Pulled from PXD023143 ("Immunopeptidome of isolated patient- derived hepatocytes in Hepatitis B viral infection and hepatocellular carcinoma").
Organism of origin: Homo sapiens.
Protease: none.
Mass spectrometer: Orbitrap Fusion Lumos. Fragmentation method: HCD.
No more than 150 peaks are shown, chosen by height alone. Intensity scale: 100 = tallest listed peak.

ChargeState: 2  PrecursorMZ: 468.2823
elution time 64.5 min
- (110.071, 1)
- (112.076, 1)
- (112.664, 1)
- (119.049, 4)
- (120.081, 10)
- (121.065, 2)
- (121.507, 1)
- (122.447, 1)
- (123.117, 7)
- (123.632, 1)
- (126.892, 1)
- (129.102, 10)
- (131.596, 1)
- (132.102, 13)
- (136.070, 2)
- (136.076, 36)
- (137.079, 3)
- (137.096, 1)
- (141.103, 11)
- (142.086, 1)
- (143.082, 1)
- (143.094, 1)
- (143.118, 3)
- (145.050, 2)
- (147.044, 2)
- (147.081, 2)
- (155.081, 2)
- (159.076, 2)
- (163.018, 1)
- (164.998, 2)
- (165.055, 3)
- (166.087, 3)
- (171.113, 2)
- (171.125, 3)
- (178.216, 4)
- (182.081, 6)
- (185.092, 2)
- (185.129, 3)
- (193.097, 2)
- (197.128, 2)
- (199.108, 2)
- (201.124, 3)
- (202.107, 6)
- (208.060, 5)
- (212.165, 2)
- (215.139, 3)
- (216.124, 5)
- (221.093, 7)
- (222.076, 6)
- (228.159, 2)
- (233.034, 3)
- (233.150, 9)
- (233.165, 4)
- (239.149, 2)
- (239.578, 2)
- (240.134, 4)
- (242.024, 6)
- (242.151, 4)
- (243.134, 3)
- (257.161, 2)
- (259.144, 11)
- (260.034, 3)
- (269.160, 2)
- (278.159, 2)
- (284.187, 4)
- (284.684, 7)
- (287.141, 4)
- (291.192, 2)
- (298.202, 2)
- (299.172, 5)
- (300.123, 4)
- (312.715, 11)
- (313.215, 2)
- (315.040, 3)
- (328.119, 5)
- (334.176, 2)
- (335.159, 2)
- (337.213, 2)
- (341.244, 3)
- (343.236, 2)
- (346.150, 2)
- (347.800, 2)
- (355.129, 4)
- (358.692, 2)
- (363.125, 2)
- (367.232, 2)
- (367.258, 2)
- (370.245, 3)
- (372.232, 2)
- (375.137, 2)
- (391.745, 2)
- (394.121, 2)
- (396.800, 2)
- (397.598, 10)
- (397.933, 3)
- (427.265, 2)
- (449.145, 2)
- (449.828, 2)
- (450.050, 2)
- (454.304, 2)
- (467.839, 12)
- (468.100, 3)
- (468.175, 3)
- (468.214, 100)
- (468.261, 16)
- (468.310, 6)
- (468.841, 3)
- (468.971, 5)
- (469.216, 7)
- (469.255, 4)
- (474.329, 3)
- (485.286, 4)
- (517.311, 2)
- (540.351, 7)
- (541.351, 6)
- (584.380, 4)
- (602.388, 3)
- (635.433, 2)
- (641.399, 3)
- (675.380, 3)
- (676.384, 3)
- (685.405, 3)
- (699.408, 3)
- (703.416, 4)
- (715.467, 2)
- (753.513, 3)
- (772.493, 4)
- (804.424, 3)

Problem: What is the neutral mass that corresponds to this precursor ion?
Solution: A neutral mass of 934.550 Da follows from (m/z − 1.00728) × 2.

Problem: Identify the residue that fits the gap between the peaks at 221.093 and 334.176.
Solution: Delta = 113.083; match: leucine or isoleucine (L/I) (residue mass 113.084).

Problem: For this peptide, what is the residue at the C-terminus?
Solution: Leucine or isoleucine [L/I].

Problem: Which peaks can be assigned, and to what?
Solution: 132.102 y1, 233.150 y2, 474.329 y4, 602.388 y5, 715.467 y6, 772.493 y7, 221.093 b2, 334.176 b3, 703.416 b6, 215.139 y2-H2O, 584.380 y5-H2O, 685.405 b6-H2O, 193.097 a2, 299.172 internal GLQ, 343.236 internal KIT, 370.245 internal LQK, 427.265 internal GLQK, 136.076 Y immonium, 137.079 Y immonium isotope

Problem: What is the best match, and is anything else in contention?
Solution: YGLQKITL
Assignment confidence: 0.99
Could also be: nothing close

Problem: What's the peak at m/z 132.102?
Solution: The peak at m/z 132.102 is assigned to y1, which represents the last residue (L), charge 1+.